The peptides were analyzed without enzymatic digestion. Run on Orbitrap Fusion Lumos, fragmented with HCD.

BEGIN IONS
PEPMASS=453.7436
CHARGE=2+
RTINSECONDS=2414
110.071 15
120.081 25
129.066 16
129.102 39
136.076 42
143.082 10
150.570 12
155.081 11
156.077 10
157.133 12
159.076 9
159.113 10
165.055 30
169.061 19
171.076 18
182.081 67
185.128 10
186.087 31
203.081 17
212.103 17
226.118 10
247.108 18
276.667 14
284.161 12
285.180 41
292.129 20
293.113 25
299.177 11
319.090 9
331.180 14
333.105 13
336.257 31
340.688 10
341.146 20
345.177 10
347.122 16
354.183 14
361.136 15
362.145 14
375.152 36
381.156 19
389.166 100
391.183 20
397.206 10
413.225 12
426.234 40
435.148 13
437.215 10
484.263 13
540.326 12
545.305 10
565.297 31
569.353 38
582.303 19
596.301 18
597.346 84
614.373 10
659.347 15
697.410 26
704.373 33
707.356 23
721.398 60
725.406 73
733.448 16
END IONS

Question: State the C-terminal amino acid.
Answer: Tyrosine, i.e. Y.

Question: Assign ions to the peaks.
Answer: b6 = 597.35 | b7 = 725.41 | y1 = 182.08 | y6 = 721.40 | immonium Y = 136.08 | a6 = 569.35 | y6-NH3 = 704.37 | b2 = 186.09 | a7 = 697.41 | y2-NH3 = 293.11 | y2-H2O = 292.13 | b2-NH3 = 169.06 | b5 = 484.26 | b4 = 413.23 | b6++ = 299.18

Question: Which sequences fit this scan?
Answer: GQARALQY
Posterior probability: 99%

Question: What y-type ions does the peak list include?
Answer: y1 and y6.

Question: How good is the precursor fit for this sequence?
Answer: The computed m/z is 453.7432; the error is therefore +0.8 ppm.

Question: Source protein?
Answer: Peroxisomal bifunctional enzyme (EHHADH, Q08426), residues 263 to 270.